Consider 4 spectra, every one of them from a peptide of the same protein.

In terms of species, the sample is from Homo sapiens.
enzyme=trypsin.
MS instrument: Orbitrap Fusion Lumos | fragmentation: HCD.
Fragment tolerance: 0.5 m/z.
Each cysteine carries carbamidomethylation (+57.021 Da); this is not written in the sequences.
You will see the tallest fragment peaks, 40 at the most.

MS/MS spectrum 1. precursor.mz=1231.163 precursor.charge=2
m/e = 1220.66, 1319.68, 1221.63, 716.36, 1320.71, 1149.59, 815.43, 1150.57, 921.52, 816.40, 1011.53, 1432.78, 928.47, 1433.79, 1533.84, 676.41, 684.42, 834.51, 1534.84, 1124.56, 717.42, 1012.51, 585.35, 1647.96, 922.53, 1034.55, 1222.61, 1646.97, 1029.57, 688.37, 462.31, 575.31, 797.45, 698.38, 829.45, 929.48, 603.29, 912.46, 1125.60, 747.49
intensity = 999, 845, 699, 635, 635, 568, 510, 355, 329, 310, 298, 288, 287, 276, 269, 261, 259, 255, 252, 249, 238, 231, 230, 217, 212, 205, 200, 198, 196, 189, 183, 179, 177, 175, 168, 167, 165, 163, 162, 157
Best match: VLMDEGAVLTLVADLSSATLDISK
Estimated confidence: 0.99
Close rivals: nothing close
Annotation: y_4 = 462.31 | y_5 +L = 575.31 | y_6 +T = 676.41 | y_7 +A = 747.49 | y_8 +S = 834.51 | y_9 +S = 921.52 | y_10 +L = 1034.55 | y_11 +D = 1149.59 | y_12 +A = 1220.66 | y_13 +V = 1319.68 | y_14 +L = 1432.78 | y_15 +T = 1533.84 | y_16 +L = 1646.97 | b_7 = 716.36 | b_8 +V = 815.43 | b_9 +L = 928.47 | b_10 +T = 1029.57 | b_7-H2O = 698.38 | b_8-H2O = 797.45 | b_10-H2O = 1011.53 | b_11-H2O = 1124.56 | a_7 = 688.37 | b_7 isotope = 717.42 | b_8 isotope = 816.40 | y_9 isotope = 922.53 | b_9 isotope = 929.48 | b_10-H2O isotope = 1012.51 | b_11-H2O isotope = 1125.60 | y_11 isotope = 1150.57 | y_12 isotope = 1221.63 | y_13 isotope = 1320.71 | y_14 isotope = 1433.79 | y_15 isotope = 1534.84 | y_16 isotope = 1647.96

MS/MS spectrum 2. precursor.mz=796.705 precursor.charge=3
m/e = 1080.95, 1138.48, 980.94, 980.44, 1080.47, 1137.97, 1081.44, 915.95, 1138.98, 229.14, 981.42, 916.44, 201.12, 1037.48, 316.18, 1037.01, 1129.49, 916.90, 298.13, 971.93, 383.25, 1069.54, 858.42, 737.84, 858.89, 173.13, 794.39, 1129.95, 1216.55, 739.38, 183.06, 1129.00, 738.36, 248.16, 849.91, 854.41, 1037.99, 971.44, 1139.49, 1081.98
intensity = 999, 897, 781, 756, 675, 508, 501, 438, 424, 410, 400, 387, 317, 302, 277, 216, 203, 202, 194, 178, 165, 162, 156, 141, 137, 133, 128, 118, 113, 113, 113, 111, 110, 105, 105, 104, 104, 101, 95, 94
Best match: IDSLEDQIEEFSKDTMQMTK
Estimated confidence: 0.99
Close rivals: nothing close
Annotation: y_2 +TK = 248.16 | y_6 = 739.38 | y_7 +D = 854.41 | y_9 +SK = 1069.54 | y_10 +F = 1216.55 | y_12²⁺ +EE = 737.84 | y_13²⁺ +I = 794.39 | y_14²⁺ +Q = 858.42 | y_15²⁺ +D = 915.95 | y_16²⁺ +E = 980.44 | y_17²⁺ +L = 1037.01 | y_18²⁺ +S = 1080.95 | y_19²⁺ +D = 1138.48 | b_2 +ID = 229.14 | b_3 +S = 316.18 | y_16-H2O²⁺ = 971.44 | y_19-H2O²⁺ = 1129.00 | b_3-H2O = 298.13 | a_2 = 201.12

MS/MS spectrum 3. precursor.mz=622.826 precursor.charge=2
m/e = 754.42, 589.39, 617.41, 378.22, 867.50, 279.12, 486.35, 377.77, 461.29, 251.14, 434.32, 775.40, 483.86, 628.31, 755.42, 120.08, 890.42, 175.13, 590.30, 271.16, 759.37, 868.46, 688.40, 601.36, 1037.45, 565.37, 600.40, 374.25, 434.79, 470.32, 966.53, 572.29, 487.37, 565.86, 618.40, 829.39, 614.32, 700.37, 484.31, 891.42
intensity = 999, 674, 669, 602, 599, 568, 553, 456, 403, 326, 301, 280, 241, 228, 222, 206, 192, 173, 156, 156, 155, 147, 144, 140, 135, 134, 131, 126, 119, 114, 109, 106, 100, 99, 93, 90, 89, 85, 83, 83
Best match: DYVLHMPTLR
Estimated confidence: 0.99
Close rivals: nothing close
Annotation: y_1 +R = 175.13 | y_4 +PTL = 486.35 | y_5 +M = 617.41 | y_6 +H = 754.42 | y_6²⁺ = 377.77 | y_7 +L = 867.50 | y_7²⁺ = 434.32 | y_8 +V = 966.53 | y_8²⁺ = 483.86 | y_9²⁺ +Y = 565.37 | b_2 +DY = 279.12 | b_3 +V = 378.22 | b_5 +LH = 628.31 | b_6 +M = 759.37 | y_2-NH3 = 271.16 | a_2 = 251.14 | y_5-NH3 or a_5 = 600.40 | y_4 isotope = 487.37 | y_5 isotope = 618.40 | y_6 isotope = 755.42 | y_7 isotope = 868.46

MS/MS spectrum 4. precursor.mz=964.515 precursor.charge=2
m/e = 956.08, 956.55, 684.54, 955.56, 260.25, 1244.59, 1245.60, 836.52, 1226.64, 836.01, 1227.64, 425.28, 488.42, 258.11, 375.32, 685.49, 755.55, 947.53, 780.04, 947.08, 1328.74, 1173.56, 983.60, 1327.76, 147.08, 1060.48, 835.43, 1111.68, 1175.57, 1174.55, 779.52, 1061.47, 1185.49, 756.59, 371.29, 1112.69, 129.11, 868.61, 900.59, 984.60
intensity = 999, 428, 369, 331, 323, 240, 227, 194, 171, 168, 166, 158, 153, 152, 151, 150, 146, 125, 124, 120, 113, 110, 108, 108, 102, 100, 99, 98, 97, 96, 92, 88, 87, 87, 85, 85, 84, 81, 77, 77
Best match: EQLTETDKDIAPVLDLK
Estimated confidence: 0.99
Close rivals: nothing close
Annotation: y_1 +K = 147.08 | y_2 +L = 260.25 | y_3 +D = 375.32 | y_4 +L = 488.42 | y_6 +PV = 684.54 | y_7 +A = 755.55 | y_8 +I = 868.61 | y_9 +D = 983.60 | y_10 +K = 1111.68 | y_12 +TD = 1327.76 | y_14²⁺ +TE = 779.52 | y_15²⁺ +L = 836.01 | b_2 +EQ = 258.11 | b_3 +L = 371.29 | b_9 = 1060.48 | b_10 +I = 1173.56 | b_11 +A = 1244.59 | y_1-H2O = 129.11 | y_11 or b_11-H2O = 1226.64 | parent-H2O²⁺ = 955.56 | y_6 isotope = 685.49 | y_7 isotope = 756.59 | y_9 isotope = 984.60 | y_10 isotope = 1112.69 | b_10 isotope = 1174.55 | b_11 isotope = 1245.60 | y_12 isotope = 1328.74

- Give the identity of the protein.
  LINE-1 type transposase domain-containing protein 1 (L1TD1, Q5T7N2).

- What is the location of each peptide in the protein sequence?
  EQLTETDKDIAPVLDLK (28-44), VLMDEGAVLTLVADLSSATLDISK (235-258), IDSLEDQIEEFSKDTMQMTK (663-682), DYVLHMPTLR (848-857).

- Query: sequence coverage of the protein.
  71 out of 865 residues (8%).